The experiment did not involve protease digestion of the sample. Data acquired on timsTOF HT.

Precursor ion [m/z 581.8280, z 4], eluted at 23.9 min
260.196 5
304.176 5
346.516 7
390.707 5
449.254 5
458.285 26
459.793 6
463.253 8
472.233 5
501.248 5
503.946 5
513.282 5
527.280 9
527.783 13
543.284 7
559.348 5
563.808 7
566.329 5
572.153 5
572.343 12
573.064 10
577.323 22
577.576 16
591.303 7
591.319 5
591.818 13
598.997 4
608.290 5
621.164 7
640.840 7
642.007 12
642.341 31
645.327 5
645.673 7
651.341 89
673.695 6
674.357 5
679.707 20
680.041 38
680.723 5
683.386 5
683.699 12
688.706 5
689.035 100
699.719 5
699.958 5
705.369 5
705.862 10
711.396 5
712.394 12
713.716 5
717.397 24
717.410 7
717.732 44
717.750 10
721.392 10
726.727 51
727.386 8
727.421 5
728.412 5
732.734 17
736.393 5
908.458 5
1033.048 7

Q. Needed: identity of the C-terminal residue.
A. That is lysine (K).

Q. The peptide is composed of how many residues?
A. Number of residues: 20.

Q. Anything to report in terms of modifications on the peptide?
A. No.

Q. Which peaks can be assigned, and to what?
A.
  260.196 y2 +LK
  559.348 y5 +GEL
  458.285 y8^2 +SRL
  572.343 y10^2 +VE
  680.723 y18^3
  732.734 y19^3 +R
  463.253 b8^2
  527.280 b9^2 +Q
  591.303 b10^2 +Q
  640.840 b11^2 +V
  705.369 b12^2 +E
  651.341 b17^3
  1033.048 b18^2 +L
  689.035 b18^3
  726.727 b19^3 +L
  390.707 b7-NH3^2
  908.458 b8-NH3
  577.323 p-H2O^4
  577.576 p-NH3^4

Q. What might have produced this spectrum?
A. QRRTGPTQQQVESRLGELLK, probability 0.99